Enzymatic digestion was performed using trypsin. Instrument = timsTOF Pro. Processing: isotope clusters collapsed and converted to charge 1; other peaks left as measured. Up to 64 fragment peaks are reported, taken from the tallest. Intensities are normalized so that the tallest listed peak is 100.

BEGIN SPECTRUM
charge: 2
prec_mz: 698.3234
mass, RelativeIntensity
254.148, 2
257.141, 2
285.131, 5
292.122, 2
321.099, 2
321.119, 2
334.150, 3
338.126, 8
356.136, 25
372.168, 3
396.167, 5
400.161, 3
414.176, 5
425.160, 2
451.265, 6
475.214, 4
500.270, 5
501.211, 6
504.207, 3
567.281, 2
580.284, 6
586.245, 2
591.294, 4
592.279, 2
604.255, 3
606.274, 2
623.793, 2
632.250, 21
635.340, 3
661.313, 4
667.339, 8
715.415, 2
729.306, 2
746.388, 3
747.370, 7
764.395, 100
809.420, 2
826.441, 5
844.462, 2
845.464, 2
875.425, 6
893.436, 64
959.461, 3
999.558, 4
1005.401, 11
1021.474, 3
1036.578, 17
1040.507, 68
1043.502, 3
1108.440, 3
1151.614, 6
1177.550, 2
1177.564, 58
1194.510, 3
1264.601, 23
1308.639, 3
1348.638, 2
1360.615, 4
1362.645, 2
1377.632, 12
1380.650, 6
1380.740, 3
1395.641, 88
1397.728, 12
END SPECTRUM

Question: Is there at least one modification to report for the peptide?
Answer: None.

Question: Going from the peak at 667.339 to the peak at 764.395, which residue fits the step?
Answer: The gap comes to 97.056. The residue that fits is proline (P), residue mass 97.053.

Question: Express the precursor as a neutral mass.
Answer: Evaluating 2 × (m/z − 1.00728) gives 1394.632 Da.

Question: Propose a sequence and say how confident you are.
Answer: MSHFEPSEYIR (99%)

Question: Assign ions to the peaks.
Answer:
mz,ion
451.265,y3+
667.339,y5+
764.395,y6+
893.436,y7+
1040.507,y8+
1177.564,y9+
1264.601,y10+
356.136,b3+
632.250,b5+
729.306,b6+
1108.440,b9+
746.388,y6-H2O+
747.370,y6-NH3+
875.425,y7-H2O+
580.284,y9-H2O++
623.793,y10-H2O++
338.126,b3-H2O+
604.255,a5+
1395.641,parent+
372.168,internal SHF
396.167,internal HFE-H2O
414.176,internal HFE
501.211,internal SHFE

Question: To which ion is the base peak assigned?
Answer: Peak m/z 764.395 -> y6+: the last 6 residues (PSEYIR), charge 1+.

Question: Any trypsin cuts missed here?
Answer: There are none.

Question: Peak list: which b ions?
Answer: b3, b5, b6 and b9.